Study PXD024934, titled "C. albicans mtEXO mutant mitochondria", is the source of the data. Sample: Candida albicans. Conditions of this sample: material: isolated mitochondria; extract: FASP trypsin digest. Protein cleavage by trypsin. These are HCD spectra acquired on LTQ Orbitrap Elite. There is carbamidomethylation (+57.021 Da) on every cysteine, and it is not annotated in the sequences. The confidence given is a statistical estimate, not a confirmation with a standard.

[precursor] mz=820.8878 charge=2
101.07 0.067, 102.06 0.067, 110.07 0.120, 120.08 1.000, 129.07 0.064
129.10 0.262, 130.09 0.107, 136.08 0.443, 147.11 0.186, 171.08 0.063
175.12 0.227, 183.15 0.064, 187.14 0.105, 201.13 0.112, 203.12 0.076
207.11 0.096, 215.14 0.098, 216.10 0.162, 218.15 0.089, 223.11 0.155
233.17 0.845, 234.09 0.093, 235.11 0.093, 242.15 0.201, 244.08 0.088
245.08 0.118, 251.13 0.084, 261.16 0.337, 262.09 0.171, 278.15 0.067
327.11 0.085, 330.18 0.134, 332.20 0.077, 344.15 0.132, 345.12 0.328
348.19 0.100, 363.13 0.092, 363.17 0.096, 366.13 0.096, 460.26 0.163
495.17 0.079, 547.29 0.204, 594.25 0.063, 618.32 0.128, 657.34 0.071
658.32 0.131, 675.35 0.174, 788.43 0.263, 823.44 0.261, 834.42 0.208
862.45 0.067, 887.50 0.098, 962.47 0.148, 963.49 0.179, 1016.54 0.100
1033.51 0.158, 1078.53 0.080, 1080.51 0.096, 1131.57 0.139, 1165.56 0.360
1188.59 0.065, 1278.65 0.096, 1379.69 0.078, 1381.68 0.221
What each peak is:
y11	1165.56
b3-18	345.12
y1	175.12
int AAV	242.15
y9	963.49
b2	262.09
y4	460.26
y6	618.32
y12	1278.65
a2	234.09
b3	363.13
b2-18	244.08
y10	1078.53
y13	1379.69
y8	862.45
Shortlist:
* CTTISDTMISAAVDR: 0.98
Calculated mass: 1639.7546 Da
Precursor error: +4.0 ppm
Cleavages seen: 9 of 14
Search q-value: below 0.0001
Protein: malate dehydrogenase (oxaloacetate-decarboxylating) (MAE1, Q5A4M2)
Order taken from the database: C1-T2, M8-I9, S10-A11, A12-D14
Another precursor seems to contribute: FISYDEVIQSGANAK [z=2] - y1 147.11, y2 218.15, b2 261.16, y3 332.20, b3 348.19, y6 547.29, y7 675.35, y8 788.43, y9 887.50, y10 1016.54, y11 1131.57, y13 1381.68